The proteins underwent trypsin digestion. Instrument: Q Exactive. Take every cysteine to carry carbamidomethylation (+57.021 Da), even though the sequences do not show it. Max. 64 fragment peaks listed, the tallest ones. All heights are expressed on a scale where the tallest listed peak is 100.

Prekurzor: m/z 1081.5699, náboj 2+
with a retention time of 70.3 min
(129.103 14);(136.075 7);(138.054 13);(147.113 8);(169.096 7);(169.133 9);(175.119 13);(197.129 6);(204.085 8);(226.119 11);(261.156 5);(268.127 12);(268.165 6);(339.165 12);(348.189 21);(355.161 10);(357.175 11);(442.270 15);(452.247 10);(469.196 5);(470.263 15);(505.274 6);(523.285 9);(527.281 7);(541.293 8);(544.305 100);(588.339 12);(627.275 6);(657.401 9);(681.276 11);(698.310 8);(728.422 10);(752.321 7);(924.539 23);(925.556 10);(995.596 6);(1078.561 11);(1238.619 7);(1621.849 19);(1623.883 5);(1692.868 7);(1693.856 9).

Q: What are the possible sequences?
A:
1. APSTIAPQENSAAPVAIPVSNK, probability 99%

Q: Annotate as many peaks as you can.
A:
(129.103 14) [y1-H2O];(136.075 7) [none];(138.054 13) [none];(147.113 8) [y1];(169.096 7) [b2];(169.133 9) [int. PV-CO];(175.119 13) [none];(197.129 6) [int. PV];(204.085 8) [none];(226.119 11) [int. PQ];(261.156 5) [y2];(268.127 12) [none];(268.165 6) [int. APV];(339.165 12) [b4-H2O];(348.189 21) [y3];(355.161 10) [int. PQE];(357.175 11) [b4];(442.270 15) [none];(452.247 10) [b5-H2O];(469.196 5) [none];(470.263 15) [b5];(505.274 6) [none];(523.285 9) [b6-H2O];(527.281 7) [y5-NH3];(541.293 8) [b6];(544.305 100) [y5];(588.339 12) [none];(627.275 6) [int. PQENSA];(657.401 9) [y6];(681.276 11) [none];(698.310 8) [none];(728.422 10) [y7];(752.321 7) [none];(924.539 23) [y9];(925.556 10) [none];(995.596 6) [y10];(1078.561 11) [none];(1238.619 7) [b13];(1621.849 19) [y16];(1623.883 5) [none];(1692.868 7) [y17];(1693.856 9) [none].

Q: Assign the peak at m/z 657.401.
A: At m/z 657.401: y6, corresponding to the last 6 residues (IPVSNK), charge 1+.

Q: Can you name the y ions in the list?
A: y1, y2, y3, y5, y6, y7, y9, y10, y16 and y17.